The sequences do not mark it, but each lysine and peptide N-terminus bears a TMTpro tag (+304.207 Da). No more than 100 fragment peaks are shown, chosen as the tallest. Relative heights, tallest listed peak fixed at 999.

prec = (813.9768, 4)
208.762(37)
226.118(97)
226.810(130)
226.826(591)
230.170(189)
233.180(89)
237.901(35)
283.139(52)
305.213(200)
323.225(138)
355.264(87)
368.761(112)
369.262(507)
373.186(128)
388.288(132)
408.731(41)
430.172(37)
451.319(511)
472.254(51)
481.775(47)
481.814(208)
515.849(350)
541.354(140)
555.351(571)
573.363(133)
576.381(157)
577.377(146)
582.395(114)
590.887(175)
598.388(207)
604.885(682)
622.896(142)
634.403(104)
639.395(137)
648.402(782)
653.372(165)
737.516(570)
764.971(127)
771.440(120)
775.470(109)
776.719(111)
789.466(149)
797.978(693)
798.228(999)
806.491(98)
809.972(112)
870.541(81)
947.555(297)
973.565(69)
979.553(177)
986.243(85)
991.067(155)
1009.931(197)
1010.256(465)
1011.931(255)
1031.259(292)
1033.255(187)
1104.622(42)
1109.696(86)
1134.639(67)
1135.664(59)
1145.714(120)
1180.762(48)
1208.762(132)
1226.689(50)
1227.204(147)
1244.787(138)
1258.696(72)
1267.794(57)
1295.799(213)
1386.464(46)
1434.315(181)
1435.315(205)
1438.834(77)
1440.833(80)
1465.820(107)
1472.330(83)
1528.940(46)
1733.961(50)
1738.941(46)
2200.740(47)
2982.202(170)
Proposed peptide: KPQFVSPGQM(+15.99)GNIVDKFK, probability 0.99
Modifications: oxidation on M10
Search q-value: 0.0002
Observed mass: 3251.878 Da
What each peak is: 226.118: int(PQ), 283.139: int(PGQ), 305.213: tag ion, 369.262: b1++, 373.186: int(PQF), 430.172: int(PGQM(+15.99)), 451.319: y1+, 472.254: int(PQFV), 481.814: b3++, 515.849: y3++, 555.351: b4++, 573.363: y4++, 598.388: y2+, 604.885: b5++, 622.896: y5++, 639.395: b6-H2O++, 648.402: b6++, 653.372: y12+++, 737.516: b1+, 764.971: y8++, 789.466: b9++, 797.978: precursor-CH4SO++++, 798.228: precursor-CH4SO++++ M+1, 947.555: y12-CH4SO++, 979.553: y12++, 1109.696: b4+, 1145.714: y4+, 1180.762: a5+, 1208.762: b5+, 1226.689: y17-CH4SO++, 1244.787: y5+, 1258.696: y17++, 1267.794: a6+, 1295.799: b6+, 1528.940: y8+

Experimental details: Proteolysis was carried out with trypsin. The mass spectrometer was Orbitrap Fusion Lumos.